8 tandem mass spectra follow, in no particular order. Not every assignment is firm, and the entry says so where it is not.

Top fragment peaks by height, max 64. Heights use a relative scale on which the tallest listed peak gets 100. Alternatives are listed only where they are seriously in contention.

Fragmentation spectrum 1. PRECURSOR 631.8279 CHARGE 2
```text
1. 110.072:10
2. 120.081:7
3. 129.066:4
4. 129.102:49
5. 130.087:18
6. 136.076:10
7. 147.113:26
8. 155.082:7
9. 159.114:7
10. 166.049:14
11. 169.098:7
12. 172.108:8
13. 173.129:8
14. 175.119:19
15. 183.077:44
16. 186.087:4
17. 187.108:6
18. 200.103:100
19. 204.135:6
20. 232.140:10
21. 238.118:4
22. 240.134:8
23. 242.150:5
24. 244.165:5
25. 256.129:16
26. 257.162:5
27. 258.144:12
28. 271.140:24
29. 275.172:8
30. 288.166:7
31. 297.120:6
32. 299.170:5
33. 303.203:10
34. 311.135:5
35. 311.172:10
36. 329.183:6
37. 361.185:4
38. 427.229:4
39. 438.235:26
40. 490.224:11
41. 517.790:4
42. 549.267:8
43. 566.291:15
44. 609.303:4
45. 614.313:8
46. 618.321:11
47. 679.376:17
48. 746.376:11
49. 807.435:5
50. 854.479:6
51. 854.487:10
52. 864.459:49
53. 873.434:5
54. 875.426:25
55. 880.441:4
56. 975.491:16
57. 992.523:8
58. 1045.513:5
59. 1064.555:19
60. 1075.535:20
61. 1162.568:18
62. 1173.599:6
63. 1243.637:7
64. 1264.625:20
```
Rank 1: AQAQGQLQYQK, probability 0.99
Theoretical neutral mass: 1261.6415 Da
What each peak is:
```text
1. 110.072:10 unassigned
2. 120.081:7 unassigned
3. 129.066:4 unassigned
4. 129.102:49 y1-H2O
5. 130.087:18 y1-NH3
6. 136.076:10 Y immonium
7. 147.113:26 y1
8. 155.082:7 unassigned
9. 159.114:7 unassigned
10. 166.049:14 unassigned
11. 169.098:7 unassigned
12. 172.108:8 a2
13. 173.129:8 unassigned
14. 175.119:19 unassigned
15. 183.077:44 b2-NH3
16. 186.087:4 int QG
17. 187.108:6 unassigned
18. 200.103:100 b2
19. 204.135:6 unassigned
20. 232.140:10 unassigned
21. 238.118:4 unassigned
22. 240.134:8 unassigned
23. 242.150:5 int QL
24. 244.165:5 unassigned
25. 256.129:16 unassigned
26. 257.162:5 y2-H2O
27. 258.144:12 y2-NH3
28. 271.140:24 b3
29. 275.172:8 y2
30. 288.166:7 unassigned
31. 297.120:6 unassigned
32. 299.170:5 int GQL
33. 303.203:10 unassigned
34. 311.135:5 unassigned
35. 311.172:10 unassigned
36. 329.183:6 unassigned
37. 361.185:4 unassigned
38. 427.229:4 int QGQL
39. 438.235:26 y3
40. 490.224:11 unassigned
41. 517.790:4 unassigned
42. 549.267:8 y4-NH3
43. 566.291:15 y4
44. 609.303:4 unassigned
45. 614.313:8 unassigned
46. 618.321:11 unassigned
47. 679.376:17 y5
48. 746.376:11 unassigned
49. 807.435:5 y6
50. 854.479:6 unassigned
51. 854.487:10 unassigned
52. 864.459:49 y7
53. 873.434:5 unassigned
54. 875.426:25 unassigned
55. 880.441:4 unassigned
56. 975.491:16 y8-NH3
57. 992.523:8 y8
58. 1045.513:5 unassigned
59. 1064.555:19 unassigned
60. 1075.535:20 unassigned
61. 1162.568:18 unassigned
62. 1173.599:6 unassigned
63. 1243.637:7 unassigned
64. 1264.625:20 unassigned
```

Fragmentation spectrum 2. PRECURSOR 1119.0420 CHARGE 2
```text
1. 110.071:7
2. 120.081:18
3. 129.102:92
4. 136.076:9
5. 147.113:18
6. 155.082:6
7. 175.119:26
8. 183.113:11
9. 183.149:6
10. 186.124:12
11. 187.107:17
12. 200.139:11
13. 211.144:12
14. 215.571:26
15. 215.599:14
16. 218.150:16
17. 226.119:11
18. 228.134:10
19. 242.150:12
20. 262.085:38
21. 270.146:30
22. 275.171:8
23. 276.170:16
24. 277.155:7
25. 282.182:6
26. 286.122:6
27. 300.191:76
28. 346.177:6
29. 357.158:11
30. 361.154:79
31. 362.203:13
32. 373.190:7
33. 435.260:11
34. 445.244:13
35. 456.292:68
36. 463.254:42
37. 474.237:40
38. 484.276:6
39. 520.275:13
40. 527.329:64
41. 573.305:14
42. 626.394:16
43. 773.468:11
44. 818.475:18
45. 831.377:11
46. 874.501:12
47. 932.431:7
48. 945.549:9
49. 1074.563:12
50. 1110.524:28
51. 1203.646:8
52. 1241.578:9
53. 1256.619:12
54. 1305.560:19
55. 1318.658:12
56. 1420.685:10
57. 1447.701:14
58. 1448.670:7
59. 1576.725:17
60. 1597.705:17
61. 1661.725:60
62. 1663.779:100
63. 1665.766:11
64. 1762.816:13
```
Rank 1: TC[Carbamidomethyl]VLVSEEDEEATFVAPALR selected as M+1, probability 0.99
Theoretical neutral mass: 2235.0729 Da
What each peak is:
```text
1. 110.071:7 unassigned
2. 120.081:18 F immonium
3. 129.102:92 unassigned
4. 136.076:9 unassigned
5. 147.113:18 unassigned
6. 155.082:6 unassigned
7. 175.119:26 y1
8. 183.113:11 unassigned
9. 183.149:6 unassigned
10. 186.124:12 unassigned
11. 187.107:17 int VS
12. 200.139:11 unassigned
13. 211.144:12 unassigned
14. 215.571:26 unassigned
15. 215.599:14 unassigned
16. 218.150:16 unassigned
17. 226.119:11 unassigned
18. 228.134:10 unassigned
19. 242.150:12 unassigned
20. 262.085:38 b2
21. 270.146:30 unassigned
22. 275.171:8 unassigned
23. 276.170:16 unassigned
24. 277.155:7 unassigned
25. 282.182:6 int PAL
26. 286.122:6 unassigned
27. 300.191:76 int LVS
28. 346.177:6 unassigned
29. 357.158:11 unassigned
30. 361.154:79 b3
31. 362.203:13 unassigned
32. 373.190:7 int C[Carbamidomethyl]VL
33. 435.260:11 unassigned
34. 445.244:13 unassigned
35. 456.292:68 y4
36. 463.254:42 unassigned
37. 474.237:40 b4
38. 484.276:6 unassigned
39. 520.275:13 unassigned
40. 527.329:64 y5
41. 573.305:14 b5
42. 626.394:16 y6
43. 773.468:11 y7
44. 818.475:18 unassigned
45. 831.377:11 unassigned
46. 874.501:12 y8
47. 932.431:7 unassigned
48. 945.549:9 y9
49. 1074.563:12 unassigned
50. 1110.524:28 unassigned
51. 1203.646:8 y11
52. 1241.578:9 unassigned
53. 1256.619:12 unassigned
54. 1305.560:19 unassigned
55. 1318.658:12 y12
56. 1420.685:10 unassigned
57. 1447.701:14 y13
58. 1448.670:7 unassigned
59. 1576.725:17 unassigned
60. 1597.705:17 unassigned
61. 1661.725:60 unassigned
62. 1663.779:100 y15
63. 1665.766:11 unassigned
64. 1762.816:13 unassigned
```

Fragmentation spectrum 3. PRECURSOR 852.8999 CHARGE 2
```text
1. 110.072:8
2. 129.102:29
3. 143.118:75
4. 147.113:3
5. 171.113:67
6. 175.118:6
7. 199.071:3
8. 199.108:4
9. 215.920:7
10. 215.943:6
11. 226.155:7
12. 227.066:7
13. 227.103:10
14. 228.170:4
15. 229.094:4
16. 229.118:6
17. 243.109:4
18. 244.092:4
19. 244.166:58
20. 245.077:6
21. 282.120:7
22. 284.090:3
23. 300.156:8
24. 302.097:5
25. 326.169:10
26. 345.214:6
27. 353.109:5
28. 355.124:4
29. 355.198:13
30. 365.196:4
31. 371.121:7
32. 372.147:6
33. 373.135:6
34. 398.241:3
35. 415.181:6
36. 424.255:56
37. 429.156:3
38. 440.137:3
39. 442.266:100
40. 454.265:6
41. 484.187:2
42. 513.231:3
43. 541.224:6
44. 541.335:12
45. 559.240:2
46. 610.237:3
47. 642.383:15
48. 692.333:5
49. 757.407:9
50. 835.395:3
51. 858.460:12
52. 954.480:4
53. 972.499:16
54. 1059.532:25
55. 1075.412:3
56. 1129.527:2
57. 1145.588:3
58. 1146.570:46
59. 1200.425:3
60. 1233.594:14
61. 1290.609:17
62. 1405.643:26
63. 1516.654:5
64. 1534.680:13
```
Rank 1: AVEDGSSSNTDTVPTPK, probability 0.99
Theoretical neutral mass: 1703.7850 Da
What each peak is:
```text
1. 110.072:8 unassigned
2. 129.102:29 y1-H2O
3. 143.118:75 a2
4. 147.113:3 y1
5. 171.113:67 b2
6. 175.118:6 unassigned
7. 199.071:3 unassigned
8. 199.108:4 int PT
9. 215.920:7 unassigned
10. 215.943:6 unassigned
11. 226.155:7 y2-H2O
12. 227.066:7 int ED-H2O
13. 227.103:10 unassigned
14. 228.170:4 unassigned
15. 229.094:4 unassigned
16. 229.118:6 int VE
17. 243.109:4 unassigned
18. 244.092:4 unassigned
19. 244.166:58 y2
20. 245.077:6 int ED
21. 282.120:7 unassigned
22. 284.090:3 int EDG-H2O
23. 300.156:8 b3
24. 302.097:5 int EDG
25. 326.169:10 unassigned
26. 345.214:6 y3
27. 353.109:5 unassigned
28. 355.124:4 unassigned
29. 355.198:13 unassigned
30. 365.196:4 unassigned
31. 371.121:7 unassigned
32. 372.147:6 unassigned
33. 373.135:6 unassigned
34. 398.241:3 unassigned
35. 415.181:6 b4
36. 424.255:56 y4-H2O
37. 429.156:3 unassigned
38. 440.137:3 unassigned
39. 442.266:100 y4
40. 454.265:6 unassigned
41. 484.187:2 unassigned
42. 513.231:3 unassigned
43. 541.224:6 b6-H2O
44. 541.335:12 y5
45. 559.240:2 b6
46. 610.237:3 unassigned
47. 642.383:15 y6
48. 692.333:5 unassigned
49. 757.407:9 y7
50. 835.395:3 unassigned
51. 858.460:12 y8
52. 954.480:4 y9-H2O
53. 972.499:16 y9
54. 1059.532:25 y10
55. 1075.412:3 unassigned
56. 1129.527:2 y11-NH3
57. 1145.588:3 unassigned
58. 1146.570:46 y11
59. 1200.425:3 unassigned
60. 1233.594:14 y12
61. 1290.609:17 y13
62. 1405.643:26 y14
63. 1516.654:5 unassigned
64. 1534.680:13 y15
```

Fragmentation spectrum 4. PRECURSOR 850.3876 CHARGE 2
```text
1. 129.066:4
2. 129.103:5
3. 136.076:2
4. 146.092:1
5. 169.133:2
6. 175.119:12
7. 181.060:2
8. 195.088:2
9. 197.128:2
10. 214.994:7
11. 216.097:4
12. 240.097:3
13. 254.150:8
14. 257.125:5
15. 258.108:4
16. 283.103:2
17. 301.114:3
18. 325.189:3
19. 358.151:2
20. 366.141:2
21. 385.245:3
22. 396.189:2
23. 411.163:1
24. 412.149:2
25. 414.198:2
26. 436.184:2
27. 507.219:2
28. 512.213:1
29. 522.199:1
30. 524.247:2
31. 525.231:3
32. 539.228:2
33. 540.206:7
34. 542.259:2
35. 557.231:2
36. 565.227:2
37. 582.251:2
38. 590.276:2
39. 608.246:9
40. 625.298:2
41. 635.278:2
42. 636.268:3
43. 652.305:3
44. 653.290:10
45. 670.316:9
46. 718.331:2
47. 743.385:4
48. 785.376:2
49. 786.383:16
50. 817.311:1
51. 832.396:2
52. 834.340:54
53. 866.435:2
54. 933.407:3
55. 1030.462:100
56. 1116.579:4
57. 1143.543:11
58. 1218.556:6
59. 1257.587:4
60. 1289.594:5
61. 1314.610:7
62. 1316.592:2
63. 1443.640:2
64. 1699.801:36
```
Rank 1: GAQQ[Deamidated]GNLPVPEGC[Carbamidomethyl]TDR, probability 0.75; or GAQ[Deamidated]QGNLPVPEGC[Carbamidomethyl]TDR, probability 0.25
Positional isomers that this scan does not fully resolve.
What each peak is under the best match:
```text
1. 129.066:4 b2
2. 129.103:5 unassigned
3. 136.076:2 unassigned
4. 146.092:1 unassigned
5. 169.133:2 int PV-CO
6. 175.119:12 y1
7. 181.060:2 unassigned
8. 195.088:2 unassigned
9. 197.128:2 int PV
10. 214.994:7 unassigned
11. 216.097:4 unassigned
12. 240.097:3 b3-NH3
13. 254.150:8 unassigned
14. 257.125:5 b3
15. 258.108:4 int QQ[Deamidated]
16. 283.103:2 unassigned
17. 301.114:3 int Q[Deamidated]GN
18. 325.189:3 int NLP
19. 358.151:2 unassigned
20. 366.141:2 unassigned
21. 385.245:3 unassigned
22. 396.189:2 unassigned
23. 411.163:1 unassigned
24. 412.149:2 unassigned
25. 414.198:2 int Q[Deamidated]GNL
26. 436.184:2 unassigned
27. 507.219:2 y9-NH3++
28. 512.213:1 unassigned
29. 522.199:1 unassigned
30. 524.247:2 unassigned
31. 525.231:3 unassigned
32. 539.228:2 unassigned
33. 540.206:7 b6-NH3
34. 542.259:2 unassigned
35. 557.231:2 b6
36. 565.227:2 unassigned
37. 582.251:2 unassigned
38. 590.276:2 unassigned
39. 608.246:9 y5
40. 625.298:2 unassigned
41. 635.278:2 unassigned
42. 636.268:3 unassigned
43. 652.305:3 b7-H2O
44. 653.290:10 b7-NH3
45. 670.316:9 b7
46. 718.331:2 unassigned
47. 743.385:4 unassigned
48. 785.376:2 unassigned
49. 786.383:16 unassigned
50. 817.311:1 y7-NH3
51. 832.396:2 unassigned
52. 834.340:54 y7
53. 866.435:2 b9
54. 933.407:3 y8
55. 1030.462:100 y9
56. 1116.579:4 unassigned
57. 1143.543:11 y10
58. 1218.556:6 unassigned
59. 1257.587:4 y11
60. 1289.594:5 unassigned
61. 1314.610:7 y12
62. 1316.592:2 unassigned
63. 1443.640:2 y13
64. 1699.801:36 unassigned
```

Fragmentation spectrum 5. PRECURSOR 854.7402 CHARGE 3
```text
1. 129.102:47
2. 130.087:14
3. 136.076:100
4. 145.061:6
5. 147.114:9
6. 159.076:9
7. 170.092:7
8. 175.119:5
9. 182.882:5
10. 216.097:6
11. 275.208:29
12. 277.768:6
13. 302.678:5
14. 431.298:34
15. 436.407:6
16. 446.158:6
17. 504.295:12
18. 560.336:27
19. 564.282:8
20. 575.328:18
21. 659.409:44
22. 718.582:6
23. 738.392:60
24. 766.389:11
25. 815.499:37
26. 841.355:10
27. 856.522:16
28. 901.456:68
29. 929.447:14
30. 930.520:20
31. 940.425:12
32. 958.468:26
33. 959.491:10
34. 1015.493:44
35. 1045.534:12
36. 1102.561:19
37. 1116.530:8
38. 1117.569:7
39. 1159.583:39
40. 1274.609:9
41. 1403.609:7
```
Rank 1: none found

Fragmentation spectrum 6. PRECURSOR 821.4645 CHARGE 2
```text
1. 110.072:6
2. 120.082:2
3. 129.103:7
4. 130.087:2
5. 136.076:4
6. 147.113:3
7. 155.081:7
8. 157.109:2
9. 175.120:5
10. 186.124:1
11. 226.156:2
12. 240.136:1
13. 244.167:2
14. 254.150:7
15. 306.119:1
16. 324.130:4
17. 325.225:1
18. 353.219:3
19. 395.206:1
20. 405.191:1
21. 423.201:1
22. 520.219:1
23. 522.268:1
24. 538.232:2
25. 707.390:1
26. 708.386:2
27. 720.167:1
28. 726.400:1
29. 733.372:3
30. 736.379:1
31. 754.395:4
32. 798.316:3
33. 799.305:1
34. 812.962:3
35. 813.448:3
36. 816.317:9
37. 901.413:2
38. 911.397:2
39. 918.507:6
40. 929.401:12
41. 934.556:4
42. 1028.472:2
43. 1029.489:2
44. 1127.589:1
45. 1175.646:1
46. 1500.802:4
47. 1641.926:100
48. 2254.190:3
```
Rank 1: RFYLQPLPPAAAAAR, probability 0.55; or something unlisted, probability 0.45
What each peak is:
```text
1. 110.072:6 unassigned
2. 120.082:2 F immonium
3. 129.103:7 unassigned
4. 130.087:2 unassigned
5. 136.076:4 Y immonium
6. 147.113:3 unassigned
7. 155.081:7 unassigned
8. 157.109:2 y1-H2O
9. 175.120:5 y1
10. 186.124:1 unassigned
11. 226.156:2 unassigned
12. 240.136:1 unassigned
13. 244.167:2 unassigned
14. 254.150:7 unassigned
15. 306.119:1 unassigned
16. 324.130:4 unassigned
17. 325.225:1 unassigned
18. 353.219:3 unassigned
19. 395.206:1 unassigned
20. 405.191:1 unassigned
21. 423.201:1 unassigned
22. 520.219:1 unassigned
23. 522.268:1 unassigned
24. 538.232:2 unassigned
25. 707.390:1 y8-NH3
26. 708.386:2 b5
27. 720.167:1 unassigned
28. 726.400:1 unassigned
29. 733.372:3 unassigned
30. 736.379:1 unassigned
31. 754.395:4 unassigned
32. 798.316:3 unassigned
33. 799.305:1 unassigned
34. 812.962:3 parent-NH3++
35. 813.448:3 unassigned
36. 816.317:9 unassigned
37. 901.413:2 unassigned
38. 911.397:2 unassigned
39. 918.507:6 b7
40. 929.401:12 unassigned
41. 934.556:4 y10
42. 1028.472:2 unassigned
43. 1029.489:2 unassigned
44. 1127.589:1 unassigned
45. 1175.646:1 unassigned
46. 1500.802:4 unassigned
47. 1641.926:100 parent
48. 2254.190:3 unassigned
```

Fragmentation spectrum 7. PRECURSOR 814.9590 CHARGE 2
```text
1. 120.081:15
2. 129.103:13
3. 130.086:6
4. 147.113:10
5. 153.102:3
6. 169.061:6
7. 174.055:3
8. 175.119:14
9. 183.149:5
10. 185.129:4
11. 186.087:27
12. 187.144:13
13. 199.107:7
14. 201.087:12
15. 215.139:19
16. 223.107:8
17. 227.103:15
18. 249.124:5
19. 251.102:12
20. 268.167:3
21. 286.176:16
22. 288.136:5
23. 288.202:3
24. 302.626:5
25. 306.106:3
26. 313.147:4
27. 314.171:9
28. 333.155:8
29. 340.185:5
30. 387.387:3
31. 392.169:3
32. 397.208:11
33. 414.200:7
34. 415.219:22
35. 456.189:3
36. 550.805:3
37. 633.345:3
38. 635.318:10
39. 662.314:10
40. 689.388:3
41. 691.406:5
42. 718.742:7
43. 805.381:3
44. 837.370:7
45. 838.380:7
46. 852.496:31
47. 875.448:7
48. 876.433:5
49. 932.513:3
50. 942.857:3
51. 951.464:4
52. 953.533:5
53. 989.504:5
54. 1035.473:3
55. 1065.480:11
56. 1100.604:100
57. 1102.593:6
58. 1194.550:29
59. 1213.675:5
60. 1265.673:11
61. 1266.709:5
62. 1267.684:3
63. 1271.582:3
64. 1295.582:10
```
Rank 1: TLAELPAGSVVGSASLR selected as M+1, probability 0.99
Theoretical neutral mass: 1626.8941 Da
What each peak is:
```text
1. 120.081:15 unassigned
2. 129.103:13 unassigned
3. 130.086:6 unassigned
4. 147.113:10 unassigned
5. 153.102:3 unassigned
6. 169.061:6 unassigned
7. 174.055:3 unassigned
8. 175.119:14 y1
9. 183.149:5 unassigned
10. 185.129:4 unassigned
11. 186.087:27 unassigned
12. 187.144:13 a2
13. 199.107:7 unassigned
14. 201.087:12 unassigned
15. 215.139:19 b2
16. 223.107:8 unassigned
17. 227.103:15 unassigned
18. 249.124:5 unassigned
19. 251.102:12 unassigned
20. 268.167:3 b3-H2O
21. 286.176:16 b3
22. 288.136:5 unassigned
23. 288.202:3 y2
24. 302.626:5 unassigned
25. 306.106:3 unassigned
26. 313.147:4 int PAGS
27. 314.171:9 int LAE
28. 333.155:8 unassigned
29. 340.185:5 int ELP
30. 387.387:3 unassigned
31. 392.169:3 unassigned
32. 397.208:11 b4-H2O
33. 414.200:7 unassigned
34. 415.219:22 b4
35. 456.189:3 unassigned
36. 550.805:3 y12++
37. 633.345:3 unassigned
38. 635.318:10 unassigned
39. 662.314:10 unassigned
40. 689.388:3 y7
41. 691.406:5 unassigned
42. 718.742:7 unassigned
43. 805.381:3 unassigned
44. 837.370:7 unassigned
45. 838.380:7 unassigned
46. 852.496:31 unassigned
47. 875.448:7 unassigned
48. 876.433:5 unassigned
49. 932.513:3 y10
50. 942.857:3 unassigned
51. 951.464:4 unassigned
52. 953.533:5 unassigned
53. 989.504:5 unassigned
54. 1035.473:3 unassigned
55. 1065.480:11 unassigned
56. 1100.604:100 y12
57. 1102.593:6 unassigned
58. 1194.550:29 unassigned
59. 1213.675:5 y13
60. 1265.673:11 unassigned
61. 1266.709:5 unassigned
62. 1267.684:3 unassigned
63. 1271.582:3 unassigned
64. 1295.582:10 unassigned
```

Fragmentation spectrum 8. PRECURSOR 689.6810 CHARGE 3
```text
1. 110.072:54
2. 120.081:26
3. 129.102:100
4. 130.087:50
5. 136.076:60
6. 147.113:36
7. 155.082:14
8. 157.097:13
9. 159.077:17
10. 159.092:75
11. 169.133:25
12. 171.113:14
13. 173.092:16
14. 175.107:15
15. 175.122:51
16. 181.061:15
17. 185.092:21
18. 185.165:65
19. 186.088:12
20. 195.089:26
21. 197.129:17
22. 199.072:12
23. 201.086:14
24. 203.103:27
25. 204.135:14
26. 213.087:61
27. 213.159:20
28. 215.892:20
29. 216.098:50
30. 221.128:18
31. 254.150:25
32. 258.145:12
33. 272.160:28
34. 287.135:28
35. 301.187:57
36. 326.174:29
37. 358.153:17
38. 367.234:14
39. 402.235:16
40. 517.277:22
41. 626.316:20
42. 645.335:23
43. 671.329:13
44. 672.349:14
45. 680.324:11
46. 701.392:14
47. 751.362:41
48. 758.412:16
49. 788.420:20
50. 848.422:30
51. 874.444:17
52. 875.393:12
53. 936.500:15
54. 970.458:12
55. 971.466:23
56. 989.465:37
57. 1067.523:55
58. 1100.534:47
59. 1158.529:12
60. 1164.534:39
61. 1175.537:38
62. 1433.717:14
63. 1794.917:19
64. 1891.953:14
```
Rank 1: SSPVYVPRDEQFSDVKGR selected as M+1, probability 0.30; or something unlisted, probability 0.70
What each peak is:
```text
1. 110.072:54 unassigned
2. 120.081:26 F immonium
3. 129.102:100 unassigned
4. 130.087:50 unassigned
5. 136.076:60 Y immonium
6. 147.113:36 unassigned
7. 155.082:14 unassigned
8. 157.097:13 unassigned
9. 159.077:17 unassigned
10. 159.092:75 unassigned
11. 169.133:25 unassigned
12. 171.113:14 unassigned
13. 173.092:16 unassigned
14. 175.107:15 unassigned
15. 175.122:51 y1
16. 181.061:15 unassigned
17. 185.092:21 unassigned
18. 185.165:65 unassigned
19. 186.088:12 unassigned
20. 195.089:26 unassigned
21. 197.129:17 unassigned
22. 199.072:12 unassigned
23. 201.086:14 unassigned
24. 203.103:27 unassigned
25. 204.135:14 unassigned
26. 213.087:61 unassigned
27. 213.159:20 unassigned
28. 215.892:20 unassigned
29. 216.098:50 unassigned
30. 221.128:18 unassigned
31. 254.150:25 unassigned
32. 258.145:12 unassigned
33. 272.160:28 unassigned
34. 287.135:28 unassigned
35. 301.187:57 unassigned
36. 326.174:29 unassigned
37. 358.153:17 unassigned
38. 367.234:14 unassigned
39. 402.235:16 unassigned
40. 517.277:22 unassigned
41. 626.316:20 unassigned
42. 645.335:23 unassigned
43. 671.329:13 unassigned
44. 672.349:14 unassigned
45. 680.324:11 unassigned
46. 701.392:14 unassigned
47. 751.362:41 unassigned
48. 758.412:16 unassigned
49. 788.420:20 unassigned
50. 848.422:30 y14++
51. 874.444:17 unassigned
52. 875.393:12 unassigned
53. 936.500:15 y8
54. 970.458:12 unassigned
55. 971.466:23 unassigned
56. 989.465:37 unassigned
57. 1067.523:55 unassigned
58. 1100.534:47 unassigned
59. 1158.529:12 unassigned
60. 1164.534:39 unassigned
61. 1175.537:38 unassigned
62. 1433.717:14 y12
63. 1794.917:19 y15
64. 1891.953:14 b17
```

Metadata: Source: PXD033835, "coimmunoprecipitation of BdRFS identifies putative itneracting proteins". Sample origin: Brachypodium distachyon. Proteolytic enzyme: trypsin. Source instrument: Q Exactive HF. Fragment m/z values are singly charged equivalents where a charge could be assigned, and as recorded otherwise.